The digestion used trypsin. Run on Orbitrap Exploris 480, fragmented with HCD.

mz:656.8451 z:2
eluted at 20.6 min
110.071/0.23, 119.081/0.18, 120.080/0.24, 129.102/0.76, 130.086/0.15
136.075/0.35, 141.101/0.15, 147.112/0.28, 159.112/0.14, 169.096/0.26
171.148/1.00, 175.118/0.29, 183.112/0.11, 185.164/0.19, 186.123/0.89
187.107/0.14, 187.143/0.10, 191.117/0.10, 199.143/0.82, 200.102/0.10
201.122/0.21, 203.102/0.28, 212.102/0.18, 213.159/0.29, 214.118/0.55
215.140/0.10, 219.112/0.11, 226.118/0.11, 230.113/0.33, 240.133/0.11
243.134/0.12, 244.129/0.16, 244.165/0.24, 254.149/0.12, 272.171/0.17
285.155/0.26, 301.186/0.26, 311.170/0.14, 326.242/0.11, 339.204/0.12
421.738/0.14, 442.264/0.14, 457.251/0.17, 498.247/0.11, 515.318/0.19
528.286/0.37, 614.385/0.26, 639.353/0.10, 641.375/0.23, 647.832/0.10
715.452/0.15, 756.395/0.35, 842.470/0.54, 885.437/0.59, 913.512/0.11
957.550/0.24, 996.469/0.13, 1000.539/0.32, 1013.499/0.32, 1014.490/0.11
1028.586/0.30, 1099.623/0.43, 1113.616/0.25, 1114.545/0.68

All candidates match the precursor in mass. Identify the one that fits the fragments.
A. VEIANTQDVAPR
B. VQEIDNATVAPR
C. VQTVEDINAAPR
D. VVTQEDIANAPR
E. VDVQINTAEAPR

Answer: D

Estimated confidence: almost certain
Peak labels:
175.118 → y1 +R
272.171 → y2 +P
457.251 → y4 +NA
528.286 → y5 +A
641.375 → y6 +I
756.395 → y7 +D
885.437 → y8 +E
1013.499 → y9 +Q
1114.545 → y10 +T
199.143 → b2 +VV
996.469 → y9-NH3
498.247 → y9-H2O^2
171.148 → a2
647.832 → prec-H2O^2